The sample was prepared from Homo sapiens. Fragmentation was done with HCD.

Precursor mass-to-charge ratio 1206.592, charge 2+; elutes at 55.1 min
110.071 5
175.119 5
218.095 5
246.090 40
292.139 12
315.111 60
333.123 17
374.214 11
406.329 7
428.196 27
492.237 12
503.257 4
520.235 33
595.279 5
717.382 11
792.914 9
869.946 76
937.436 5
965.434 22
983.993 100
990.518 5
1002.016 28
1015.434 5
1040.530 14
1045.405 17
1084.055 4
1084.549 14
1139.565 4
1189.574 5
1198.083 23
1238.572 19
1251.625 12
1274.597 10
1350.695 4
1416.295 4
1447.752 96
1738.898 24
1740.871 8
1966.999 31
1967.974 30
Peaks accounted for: y1 +R (175.119) | y3 +QA (374.214) | y4 +E (503.257) | y6 +TL (717.382) | y9 +SSV (990.518) | y11 +NF (1251.625) | y12 +V (1350.695) | y13 +P (1447.752) | y14++ +H (792.914) | y16 +PG (1738.898) | y16++ (869.946) | y18 +PM (1966.999) | y18++ (983.993) | y19++ +I (1040.530) | y20++ +S (1084.055) | b2 +NM (246.090) | b3 +S (333.123) | b9 (965.434) | b3-H2O (315.111) | b4-H2O (428.196) | a2 (218.095) | a9 (937.436) | precursor-NH3++ (1198.083) | int(PGH) (292.139) | int(PMPGH) (520.235) | imm(H) (110.071)
Putative peptide: NMSIPMPGHPVNFSSVTLEQAR (99%)
Modified residues: none | Chemical formula: C104H166N30O32S2 | Calculated monoisotopic mass: 2411.1726 Da | Intensity explained: 80% | Protein match: Ubiquitin-like modifier-activating enzyme ATG7 (ATG7, O95352) | Position in protein: 434-455 | Residues the ladder does not order: N1-M2, P5-M6, P7-G8, N12-F13, S14-V16, T17-L18, Q20-A21